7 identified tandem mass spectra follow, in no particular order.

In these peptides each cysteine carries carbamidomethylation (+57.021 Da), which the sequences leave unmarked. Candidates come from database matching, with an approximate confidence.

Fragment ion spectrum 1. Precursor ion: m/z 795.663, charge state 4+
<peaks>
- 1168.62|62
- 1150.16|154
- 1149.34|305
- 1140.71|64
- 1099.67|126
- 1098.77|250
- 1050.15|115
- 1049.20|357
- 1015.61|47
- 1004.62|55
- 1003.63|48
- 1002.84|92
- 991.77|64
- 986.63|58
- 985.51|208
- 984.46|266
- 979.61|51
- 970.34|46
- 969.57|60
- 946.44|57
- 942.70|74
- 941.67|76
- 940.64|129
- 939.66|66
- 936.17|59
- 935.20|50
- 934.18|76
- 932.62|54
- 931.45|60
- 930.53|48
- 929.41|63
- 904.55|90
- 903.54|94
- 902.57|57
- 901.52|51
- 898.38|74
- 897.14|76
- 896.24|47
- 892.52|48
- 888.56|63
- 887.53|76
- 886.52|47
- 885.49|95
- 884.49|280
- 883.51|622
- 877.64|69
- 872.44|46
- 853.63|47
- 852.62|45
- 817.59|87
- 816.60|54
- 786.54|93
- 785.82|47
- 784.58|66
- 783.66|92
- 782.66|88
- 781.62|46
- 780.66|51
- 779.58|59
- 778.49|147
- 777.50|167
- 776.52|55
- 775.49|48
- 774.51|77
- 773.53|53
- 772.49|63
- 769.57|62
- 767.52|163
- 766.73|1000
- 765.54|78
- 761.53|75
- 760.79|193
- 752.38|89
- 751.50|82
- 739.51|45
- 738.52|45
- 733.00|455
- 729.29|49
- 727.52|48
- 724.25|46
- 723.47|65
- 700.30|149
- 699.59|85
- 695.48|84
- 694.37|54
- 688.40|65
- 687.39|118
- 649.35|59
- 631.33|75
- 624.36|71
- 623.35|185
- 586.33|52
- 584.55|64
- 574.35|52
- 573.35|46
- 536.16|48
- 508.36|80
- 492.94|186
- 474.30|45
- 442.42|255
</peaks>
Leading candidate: FSHLVEPGLNWKPTFIDDVTPVNVEAVR, very strong, 99%
Chemical formula: C147H223N37O42
Intensity explained: 45%
Cleavages seen: 9 of 27
Precursor neutral mass: 3178.623 Da
Identified fragments:
442.42: y8^2
474.30: y4
492.94: y9^2
573.35: y5
623.35: b16^3
687.39: y6
688.40: y6 13C
733.00: b19^3
766.73: b20^3
786.54: y7
883.51: y8
884.49: y8 13C
984.46: y9
985.51: y9 13C
1002.84: b27^3
1049.20: b18^2
1098.77: b19^2
1149.34: b20^2

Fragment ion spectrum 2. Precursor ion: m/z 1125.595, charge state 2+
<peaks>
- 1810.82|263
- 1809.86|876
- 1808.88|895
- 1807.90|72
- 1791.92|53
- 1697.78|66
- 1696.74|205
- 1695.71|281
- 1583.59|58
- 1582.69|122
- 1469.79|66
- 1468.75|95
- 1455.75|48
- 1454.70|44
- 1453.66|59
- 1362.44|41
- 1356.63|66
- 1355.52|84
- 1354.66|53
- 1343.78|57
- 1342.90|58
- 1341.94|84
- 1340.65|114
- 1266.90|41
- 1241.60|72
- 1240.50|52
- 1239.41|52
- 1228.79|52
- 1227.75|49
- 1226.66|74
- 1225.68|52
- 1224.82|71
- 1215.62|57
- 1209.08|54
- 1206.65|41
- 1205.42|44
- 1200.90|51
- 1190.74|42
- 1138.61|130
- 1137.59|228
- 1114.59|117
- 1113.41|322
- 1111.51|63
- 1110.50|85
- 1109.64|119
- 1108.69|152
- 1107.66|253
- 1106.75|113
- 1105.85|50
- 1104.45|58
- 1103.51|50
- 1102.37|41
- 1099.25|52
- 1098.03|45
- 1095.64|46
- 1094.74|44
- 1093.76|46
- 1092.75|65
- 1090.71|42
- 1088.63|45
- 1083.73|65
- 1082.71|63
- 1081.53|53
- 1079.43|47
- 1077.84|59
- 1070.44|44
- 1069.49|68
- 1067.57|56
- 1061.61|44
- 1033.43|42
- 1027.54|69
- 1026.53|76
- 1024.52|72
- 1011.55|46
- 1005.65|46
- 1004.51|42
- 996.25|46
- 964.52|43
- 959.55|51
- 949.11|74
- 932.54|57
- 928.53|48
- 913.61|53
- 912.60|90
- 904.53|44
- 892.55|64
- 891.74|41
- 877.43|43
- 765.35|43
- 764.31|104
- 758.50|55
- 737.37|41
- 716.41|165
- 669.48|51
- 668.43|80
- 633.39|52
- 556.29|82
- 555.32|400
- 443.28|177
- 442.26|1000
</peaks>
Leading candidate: [Gln->pyro-Glu]-QELLTTLQNLSNDELLPVAR, very strong, 99%
Chemical formula: C98H164N26O34
Intensity explained: 57%
Cleavages seen: 10 of 19
Precursor neutral mass: 2249.175 Da
Identified fragments:
442.26: y4
443.28: y4 13C
555.32: y5
556.29: y5 13C
668.43: y6
764.31: b7-H2O
912.60: y8
913.61: y8 13C
1024.52: b9
1026.53: y9
1095.64: y10-H2O
1113.41: y10
1114.59: y10 13C
1137.59: b10
1138.61: b10 13C
1226.66: y11
1227.75: y11 13C
1340.65: y12
1453.66: b13
1454.70: b13 13C
1468.75: y13
1469.79: y13 13C
1582.69: b14
1583.59: b14 13C
1695.71: b15
1696.74: b15 13C
1791.92: b16-NH3
1808.88: b16
1809.86: b16 13C

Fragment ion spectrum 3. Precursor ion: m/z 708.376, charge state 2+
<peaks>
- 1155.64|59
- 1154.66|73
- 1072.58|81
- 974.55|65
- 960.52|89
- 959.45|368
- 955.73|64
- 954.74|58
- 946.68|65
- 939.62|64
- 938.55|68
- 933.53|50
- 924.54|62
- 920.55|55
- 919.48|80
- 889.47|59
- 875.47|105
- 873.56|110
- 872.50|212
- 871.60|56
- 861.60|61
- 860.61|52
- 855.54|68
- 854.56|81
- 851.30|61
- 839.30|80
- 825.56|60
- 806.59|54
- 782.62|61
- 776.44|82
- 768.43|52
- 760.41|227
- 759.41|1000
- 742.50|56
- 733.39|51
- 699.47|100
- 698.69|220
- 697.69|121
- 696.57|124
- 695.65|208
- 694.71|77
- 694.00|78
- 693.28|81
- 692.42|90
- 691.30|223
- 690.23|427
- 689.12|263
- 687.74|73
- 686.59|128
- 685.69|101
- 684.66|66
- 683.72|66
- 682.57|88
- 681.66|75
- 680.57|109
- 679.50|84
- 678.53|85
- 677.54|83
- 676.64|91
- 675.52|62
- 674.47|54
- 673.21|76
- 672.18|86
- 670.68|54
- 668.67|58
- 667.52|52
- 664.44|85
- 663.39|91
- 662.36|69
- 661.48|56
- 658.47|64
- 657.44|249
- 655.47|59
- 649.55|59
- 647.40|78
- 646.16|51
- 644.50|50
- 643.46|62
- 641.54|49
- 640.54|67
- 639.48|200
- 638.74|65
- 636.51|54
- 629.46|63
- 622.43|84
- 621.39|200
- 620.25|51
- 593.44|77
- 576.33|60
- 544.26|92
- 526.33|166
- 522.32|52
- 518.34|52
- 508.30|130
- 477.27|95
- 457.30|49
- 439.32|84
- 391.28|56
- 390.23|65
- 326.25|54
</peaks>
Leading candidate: ETLLSLPGSAWNK, very strong, 99%
Chemical formula: C64H102N16O20
Intensity explained: 33%
Cleavages seen: 7 of 12
Precursor neutral mass: 1414.737 Da
Identified fragments:
326.25: b3-H2O
439.32: b4-H2O
457.30: b4
518.34: y4
526.33: b5-H2O
544.26: b5
629.46: a6
639.48: b6-H2O
640.54: b6-H2O 13C
657.44: b6
658.47: b6 13C
662.36: y6
759.41: y7
760.41: y7 13C
872.50: y8
873.56: y8 13C
959.45: y9
960.52: y9 13C
1072.58: y10
1155.64: b11

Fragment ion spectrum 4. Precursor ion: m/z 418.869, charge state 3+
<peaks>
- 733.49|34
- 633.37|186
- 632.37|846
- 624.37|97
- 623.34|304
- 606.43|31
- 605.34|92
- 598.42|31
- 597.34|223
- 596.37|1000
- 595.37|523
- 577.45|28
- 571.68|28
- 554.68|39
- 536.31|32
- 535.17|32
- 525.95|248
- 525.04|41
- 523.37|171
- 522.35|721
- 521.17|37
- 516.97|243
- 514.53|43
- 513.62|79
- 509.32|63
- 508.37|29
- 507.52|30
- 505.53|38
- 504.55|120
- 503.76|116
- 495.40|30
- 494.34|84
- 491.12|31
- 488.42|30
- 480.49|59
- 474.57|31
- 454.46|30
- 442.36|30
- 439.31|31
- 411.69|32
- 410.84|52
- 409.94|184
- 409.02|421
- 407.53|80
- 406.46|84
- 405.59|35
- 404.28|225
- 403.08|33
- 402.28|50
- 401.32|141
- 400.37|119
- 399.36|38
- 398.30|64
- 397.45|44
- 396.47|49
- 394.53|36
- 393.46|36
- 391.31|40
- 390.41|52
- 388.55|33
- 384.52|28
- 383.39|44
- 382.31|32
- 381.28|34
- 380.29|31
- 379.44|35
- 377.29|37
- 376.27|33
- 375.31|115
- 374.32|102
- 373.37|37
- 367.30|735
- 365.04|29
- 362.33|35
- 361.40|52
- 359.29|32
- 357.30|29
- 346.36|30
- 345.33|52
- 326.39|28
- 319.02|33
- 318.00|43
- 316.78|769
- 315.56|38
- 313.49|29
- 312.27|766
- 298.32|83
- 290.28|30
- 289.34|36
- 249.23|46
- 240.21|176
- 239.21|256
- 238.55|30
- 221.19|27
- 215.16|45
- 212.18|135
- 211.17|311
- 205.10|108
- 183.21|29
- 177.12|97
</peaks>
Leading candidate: GFGFITPEDGSK, very strong, 98%
Chemical formula: C57H83N13O19
Intensity explained: 47%
Cleavages seen: 5 of 11
Precursor neutral mass: 1253.585 Da
Identified fragments:
177.12: a2
205.10: b2
312.27: b6^2
316.78: y6^2
367.30: y7^2
406.46: y4
409.02: b4
494.34: a5
522.35: b5
523.37: b5 13C
525.95: y10^2
605.34: b6-H2O
606.43: b6-H2O 13C
623.34: b6
624.37: b6 13C
632.37: y6
633.37: y6 13C

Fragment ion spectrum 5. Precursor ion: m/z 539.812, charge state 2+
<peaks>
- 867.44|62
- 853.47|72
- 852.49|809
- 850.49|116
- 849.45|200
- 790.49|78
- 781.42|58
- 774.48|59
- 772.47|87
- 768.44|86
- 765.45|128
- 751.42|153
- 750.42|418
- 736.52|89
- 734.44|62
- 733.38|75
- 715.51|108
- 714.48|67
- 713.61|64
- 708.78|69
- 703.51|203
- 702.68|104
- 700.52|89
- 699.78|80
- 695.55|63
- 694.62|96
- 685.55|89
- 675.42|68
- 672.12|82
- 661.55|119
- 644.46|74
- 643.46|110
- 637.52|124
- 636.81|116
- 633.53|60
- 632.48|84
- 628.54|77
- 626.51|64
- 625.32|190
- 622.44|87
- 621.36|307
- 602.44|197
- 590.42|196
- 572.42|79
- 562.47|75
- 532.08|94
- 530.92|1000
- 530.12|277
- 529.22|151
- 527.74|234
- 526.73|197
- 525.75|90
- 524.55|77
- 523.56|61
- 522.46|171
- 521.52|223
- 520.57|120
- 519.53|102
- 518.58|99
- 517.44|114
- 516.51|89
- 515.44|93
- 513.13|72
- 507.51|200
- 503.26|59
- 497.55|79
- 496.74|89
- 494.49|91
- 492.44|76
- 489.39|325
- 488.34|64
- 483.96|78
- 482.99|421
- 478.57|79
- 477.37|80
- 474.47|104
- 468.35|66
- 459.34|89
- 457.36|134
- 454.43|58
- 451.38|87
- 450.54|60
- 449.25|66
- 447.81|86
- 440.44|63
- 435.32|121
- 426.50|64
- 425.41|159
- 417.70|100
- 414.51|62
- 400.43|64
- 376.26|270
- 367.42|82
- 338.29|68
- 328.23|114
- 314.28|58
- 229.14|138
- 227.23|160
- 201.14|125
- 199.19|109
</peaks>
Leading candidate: ILSYLLSNR, very strong, 99%
Chemical formula: C49H83N13O14
Intensity explained: 30%
Cleavages seen: 6 of 8
Precursor neutral mass: 1077.609 Da
Identified fragments:
199.19: a2
227.23: b2
314.28: b3
376.26: y3
459.34: b4-H2O
477.37: b4
489.39: y4
530.92: precursor-H2O^2
572.42: b5-H2O
590.42: b5
602.44: y5
703.51: b6
765.45: y6
772.47: b7-H2O
790.49: b7
852.49: y7
853.47: y7 13C

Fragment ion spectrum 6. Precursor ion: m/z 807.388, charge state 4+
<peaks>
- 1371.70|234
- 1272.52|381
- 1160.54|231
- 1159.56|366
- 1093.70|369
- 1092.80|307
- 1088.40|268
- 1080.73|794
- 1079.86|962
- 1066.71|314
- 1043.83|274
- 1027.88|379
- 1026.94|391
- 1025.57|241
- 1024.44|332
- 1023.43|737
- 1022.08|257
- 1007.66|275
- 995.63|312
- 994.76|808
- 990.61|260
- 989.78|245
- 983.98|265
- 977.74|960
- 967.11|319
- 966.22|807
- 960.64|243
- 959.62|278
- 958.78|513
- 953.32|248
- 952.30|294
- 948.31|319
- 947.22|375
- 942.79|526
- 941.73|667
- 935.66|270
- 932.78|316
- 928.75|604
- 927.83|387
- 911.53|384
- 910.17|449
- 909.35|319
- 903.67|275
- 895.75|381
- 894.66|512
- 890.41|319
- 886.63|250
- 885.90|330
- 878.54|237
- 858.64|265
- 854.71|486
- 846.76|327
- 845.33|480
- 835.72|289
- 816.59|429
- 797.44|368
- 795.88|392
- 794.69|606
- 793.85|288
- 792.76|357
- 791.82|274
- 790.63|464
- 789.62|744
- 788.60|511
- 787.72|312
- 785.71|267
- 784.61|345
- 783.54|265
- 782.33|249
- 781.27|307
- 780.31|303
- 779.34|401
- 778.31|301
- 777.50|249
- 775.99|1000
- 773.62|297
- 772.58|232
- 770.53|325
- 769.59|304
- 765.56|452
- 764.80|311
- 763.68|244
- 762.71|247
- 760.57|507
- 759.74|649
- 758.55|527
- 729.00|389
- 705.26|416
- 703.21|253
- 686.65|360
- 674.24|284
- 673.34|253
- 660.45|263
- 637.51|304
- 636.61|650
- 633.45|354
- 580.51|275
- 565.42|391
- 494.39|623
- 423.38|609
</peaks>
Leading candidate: LFQEDPQTEAIVM[Oxidation]IGEIGGSAEEEAAAYIK picked at isotope +1, strong, 90%
Chemical formula: C141H221N33O51S
Intensity explained: 25%
Cleavages seen: 16 of 29
Precursor neutral mass: 3225.523 Da (M+1 peak)
Identified fragments:
423.38: y3
494.39: y4
565.42: y5
633.45: b5
636.61: y6
637.51: y6 13C
765.56: y7
769.59: y15^2
845.33: b15^2
854.71: y17^2
858.64: b7
894.66: y8
966.22: b17^2
977.74: y19^2
994.76: b18^2
1023.43: y9 or b19^2
1066.71: b20^2
1159.56: b10
1160.54: b10 13C
1371.70: b12

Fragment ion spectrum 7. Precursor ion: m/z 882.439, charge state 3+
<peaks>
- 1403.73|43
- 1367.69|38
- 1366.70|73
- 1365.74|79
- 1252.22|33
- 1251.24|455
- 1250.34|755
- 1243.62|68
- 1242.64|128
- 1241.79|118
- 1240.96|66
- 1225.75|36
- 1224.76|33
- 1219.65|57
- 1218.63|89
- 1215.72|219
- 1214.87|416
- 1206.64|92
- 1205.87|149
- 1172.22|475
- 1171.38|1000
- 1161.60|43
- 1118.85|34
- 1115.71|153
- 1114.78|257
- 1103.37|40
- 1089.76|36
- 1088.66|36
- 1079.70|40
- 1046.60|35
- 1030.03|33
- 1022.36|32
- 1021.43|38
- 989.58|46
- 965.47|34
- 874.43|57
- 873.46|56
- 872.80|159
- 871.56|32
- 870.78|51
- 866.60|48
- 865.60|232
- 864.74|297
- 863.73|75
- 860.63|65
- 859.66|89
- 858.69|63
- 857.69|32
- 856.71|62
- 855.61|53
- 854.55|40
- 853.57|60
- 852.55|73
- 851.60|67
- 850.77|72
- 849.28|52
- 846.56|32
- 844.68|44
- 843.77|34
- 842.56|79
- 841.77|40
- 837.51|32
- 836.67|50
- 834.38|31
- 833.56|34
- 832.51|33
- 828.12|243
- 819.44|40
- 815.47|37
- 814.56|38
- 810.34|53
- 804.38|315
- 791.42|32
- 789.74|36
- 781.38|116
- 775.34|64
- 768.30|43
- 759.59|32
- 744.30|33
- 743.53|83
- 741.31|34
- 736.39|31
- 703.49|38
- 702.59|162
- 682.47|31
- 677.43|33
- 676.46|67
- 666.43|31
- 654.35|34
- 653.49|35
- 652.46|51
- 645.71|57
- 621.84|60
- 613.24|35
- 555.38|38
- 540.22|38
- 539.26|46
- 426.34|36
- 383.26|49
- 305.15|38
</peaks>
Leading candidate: YYNPAIHAAAFALPQYLHDALSAQ, very strong, 99%
Chemical formula: C124H177N31O34
Intensity explained: 35%
Cleavages seen: 7 of 23
Precursor neutral mass: 2644.295 Da
Identified fragments:
305.15: y3
702.59: b13^2
741.31: y7
743.53: b20^3
781.38: b21^3
1114.78: b20^2
1171.38: b21^2
1205.87: b22-H2O^2
1214.87: b22^2
1241.79: y23^2
1242.64: y11
1243.62: y11 13C
1250.34: b23^2
1403.73: b13

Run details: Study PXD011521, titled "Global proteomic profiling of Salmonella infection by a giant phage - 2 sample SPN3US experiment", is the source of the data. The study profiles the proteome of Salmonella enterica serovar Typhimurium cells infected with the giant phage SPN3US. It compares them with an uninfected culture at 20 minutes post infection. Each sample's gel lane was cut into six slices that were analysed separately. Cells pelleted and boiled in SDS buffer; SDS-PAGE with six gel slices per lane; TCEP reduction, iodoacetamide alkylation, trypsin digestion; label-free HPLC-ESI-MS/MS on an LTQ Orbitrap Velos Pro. The peptides come from proteins digested with trypsin. Acquisition instrument: LTQ Orbitrap Velos. Fragment m/z values are accurate only to about 0.5.